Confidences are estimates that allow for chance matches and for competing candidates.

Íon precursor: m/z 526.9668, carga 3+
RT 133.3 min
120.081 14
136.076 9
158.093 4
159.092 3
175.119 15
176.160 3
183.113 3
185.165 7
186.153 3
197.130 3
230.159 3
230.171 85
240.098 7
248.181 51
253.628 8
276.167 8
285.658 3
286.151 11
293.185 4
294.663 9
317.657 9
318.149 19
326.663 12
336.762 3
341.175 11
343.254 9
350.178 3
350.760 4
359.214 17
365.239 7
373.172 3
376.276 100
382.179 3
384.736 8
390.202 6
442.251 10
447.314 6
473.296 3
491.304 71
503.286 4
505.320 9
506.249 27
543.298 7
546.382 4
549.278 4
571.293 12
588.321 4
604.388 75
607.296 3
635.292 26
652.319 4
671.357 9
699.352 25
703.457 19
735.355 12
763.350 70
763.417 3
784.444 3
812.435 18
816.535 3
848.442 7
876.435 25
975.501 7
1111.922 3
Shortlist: {"(+229.16)-EM(+15.99)EQLVLDK(+229.16)": "very strong, 99%"}
Mods: a TMT 6/10/11-plex tag on the N-terminus, oxidation on M2 and a TMT 6/10/11-plex tag on K9; Precursor mass error: +2.9 ppm; Explained intensity: 66%; Cleavages seen: 8 of 8; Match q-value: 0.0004; Protein: Synapse-associated protein 1 (SYAP1, Q96A49); Position in protein: 293-301; Species: Homo sapiens; Observed mass: 1577.879 Da
Fragment matches:
120.081 14 (unknown)
136.076 9 (unknown)
158.093 4 (unknown)
159.092 3 (unknown)
175.119 15 (unknown)
176.160 3 (unknown)
183.113 3 (unknown)
185.165 7 (unknown)
186.153 3 (unknown)
197.130 3 (unknown)
230.159 3 (unknown)
230.171 85 (tag ion)
240.098 7 (unknown)
248.181 51 (unknown)
253.628 8 (unknown)
276.167 8 (unknown)
285.658 3 (unknown)
286.151 11 (unknown)
293.185 4 (unknown)
294.663 9 (unknown)
317.657 9 (unknown)
318.149 19 (unknown)
326.663 12 (unknown)
336.762 3 (unknown)
341.175 11 (unknown)
343.254 9 (unknown)
350.178 3 (unknown)
350.760 4 (unknown)
359.214 17 (b1)
365.239 7 (unknown)
373.172 3 (unknown)
376.276 100 (y1)
382.179 3 (unknown)
384.736 8 (unknown)
390.202 6 (unknown)
442.251 10 (b2-CH4SO)
447.314 6 (unknown)
473.296 3 (y2-H2O)
491.304 71 (y2)
503.286 4 (unknown)
505.320 9 (unknown)
506.249 27 (b2)
543.298 7 (unknown)
546.382 4 (unknown)
549.278 4 (unknown)
571.293 12 (b3-CH4SO)
588.321 4 (unknown)
604.388 75 (y3)
607.296 3 (a3)
635.292 26 (b3)
652.319 4 (unknown)
671.357 9 (unknown)
699.352 25 (b4-CH4SO)
703.457 19 (y4)
735.355 12 (a4)
763.350 70 (b4)
763.417 3 (unknown)
784.444 3 (unknown)
812.435 18 (b5-CH4SO)
816.535 3 (y5)
848.442 7 (a5)
876.435 25 (b5)
975.501 7 (b6)
1111.922 3 (unknown)

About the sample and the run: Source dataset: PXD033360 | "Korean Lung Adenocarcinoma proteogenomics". The origin of the sample is Homo sapiens. Protein digestion was performed with trypsin. Instrument used: Q Exactive. Fragmentation used: HCD.